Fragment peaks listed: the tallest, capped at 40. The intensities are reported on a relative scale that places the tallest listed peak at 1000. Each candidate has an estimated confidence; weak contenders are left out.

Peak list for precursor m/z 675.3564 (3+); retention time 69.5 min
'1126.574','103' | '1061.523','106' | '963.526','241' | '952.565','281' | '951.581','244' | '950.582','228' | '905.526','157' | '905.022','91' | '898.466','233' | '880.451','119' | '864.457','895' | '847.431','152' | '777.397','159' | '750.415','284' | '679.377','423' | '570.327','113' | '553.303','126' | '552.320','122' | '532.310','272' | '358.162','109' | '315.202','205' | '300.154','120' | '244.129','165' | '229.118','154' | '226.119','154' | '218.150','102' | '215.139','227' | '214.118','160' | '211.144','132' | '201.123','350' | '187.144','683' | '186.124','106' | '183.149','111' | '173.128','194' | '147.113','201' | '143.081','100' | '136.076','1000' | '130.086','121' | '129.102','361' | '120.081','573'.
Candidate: AATLNVAEQYVNAFSNLAK, very strong, 99%
Mods: none; Molecular formula: C90H142N24O29; Theoretical neutral mass: 2023.0375 Da; Precursor mass error: +4.9 ppm; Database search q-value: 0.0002; Protein's organism: Stylophora pistillata; Neutral mass: 2023.047 Da; Residues whose order the peaks leave open: L4-N5, A7-Q9, S15-L17
Interpreted peaks:
'1126.574','103' "unknown" | '1061.523','106' "b10" | '963.526','241' "y9" | '952.565','281' "unknown" | '951.581','244' "unknown" | '950.582','228' "unknown" | '905.526','157' "unknown" | '905.022','91' "unknown" | '898.466','233' "b9" | '880.451','119' "b9-H2O" | '864.457','895' "y8" | '847.431','152' "y8-NH3" | '777.397','159' "y14 2+" | '750.415','284' "y7" | '679.377','423' "y6" | '570.327','113' "b6" | '553.303','126' "b6-NH3" | '552.320','122' "unknown" | '532.310','272' "y5" | '358.162','109' "unknown" | '315.202','205' "unknown" | '300.154','120' "int. VAE" | '244.129','165' "b3" | '229.118','154' "unknown" | '226.119','154' "b3-H2O" | '218.150','102' "y2" | '215.139','227' "int. TL" | '214.118','160' "int. NV" | '211.144','132' "unknown" | '201.123','350' "y2-NH3" | '187.144','683' "int. TL-CO" | '186.124','106' "int. NV-CO" | '183.149','111' "unknown" | '173.128','194' "unknown" | '147.113','201' "y1" | '143.081','100' "b2" | '136.076','1000' "imm(Y)" | '130.086','121' "y1-NH3" | '129.102','361' "y1-H2O" | '120.081','573' "imm(F)".

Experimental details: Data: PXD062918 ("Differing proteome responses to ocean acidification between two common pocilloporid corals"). The biological source of the sample is Stylophora pistillata. Cleavage enzyme: trypsin. Fragmentation method: HCD.